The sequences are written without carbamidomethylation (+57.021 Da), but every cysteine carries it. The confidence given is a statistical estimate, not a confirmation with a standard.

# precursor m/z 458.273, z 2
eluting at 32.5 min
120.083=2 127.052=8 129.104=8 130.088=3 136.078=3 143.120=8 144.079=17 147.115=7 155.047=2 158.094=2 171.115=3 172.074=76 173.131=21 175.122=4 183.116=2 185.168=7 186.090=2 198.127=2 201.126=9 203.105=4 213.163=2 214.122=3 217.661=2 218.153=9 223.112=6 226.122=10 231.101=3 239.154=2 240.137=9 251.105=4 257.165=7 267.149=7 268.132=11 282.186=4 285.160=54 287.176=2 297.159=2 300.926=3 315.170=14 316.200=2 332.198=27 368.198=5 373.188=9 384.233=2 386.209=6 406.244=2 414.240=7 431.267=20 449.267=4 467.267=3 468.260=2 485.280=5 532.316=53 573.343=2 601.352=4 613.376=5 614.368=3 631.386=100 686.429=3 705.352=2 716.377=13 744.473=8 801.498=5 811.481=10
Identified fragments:
129.104 → y1-H2O
130.088 → y1-NH3
143.120 → GI-CO internal
144.079 → a2
147.115 → y1
155.047 → b2-NH3
158.094 → NA-CO internal
171.115 → GI internal
172.074 → b2
185.168 → IV-CO internal
186.090 → NA internal
201.126 → y2-NH3
213.163 → IV internal
214.122 → VN internal
218.153 → y2
257.165 → a3
267.149 → b3-H2O
268.132 → b3-NH3
285.160 → b3
315.170 → y3-NH3
316.200 → y6²⁺
332.198 → y3
384.233 → b4
386.209 → TVNA internal
414.240 → y4-NH3
431.267 → y4
449.267 → precursor-H2O²⁺
467.267 → b5-H2O
485.280 → b5
532.316 → y5
613.376 → y6-H2O
631.386 → y6
744.473 → y7
801.498 → y8
ID: NGIVTVNAK
Chance of being right: 99%
Modified residues: none; Calculated monoisotopic mass: 914.5185 Da; Intensity explained: 77%; Cleavages seen: 8 of 8; Species: Brochothrix thermosphacta; Neutral mass: 914.531 Da; Residues the ladder does not order: none

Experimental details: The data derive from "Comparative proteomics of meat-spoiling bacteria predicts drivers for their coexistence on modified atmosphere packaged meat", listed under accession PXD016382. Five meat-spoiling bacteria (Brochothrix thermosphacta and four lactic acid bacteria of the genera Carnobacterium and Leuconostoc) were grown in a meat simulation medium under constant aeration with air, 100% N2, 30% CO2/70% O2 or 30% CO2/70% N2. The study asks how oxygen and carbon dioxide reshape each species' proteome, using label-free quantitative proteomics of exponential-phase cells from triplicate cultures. Recorded for this sample: material: bacterial cells; medium: meat simulation medium; time: exponential growth phase. Proteins were digested with trypsin. The mass spectrometer used was Q Exactive HF-X, with HCD as the fragmentation method.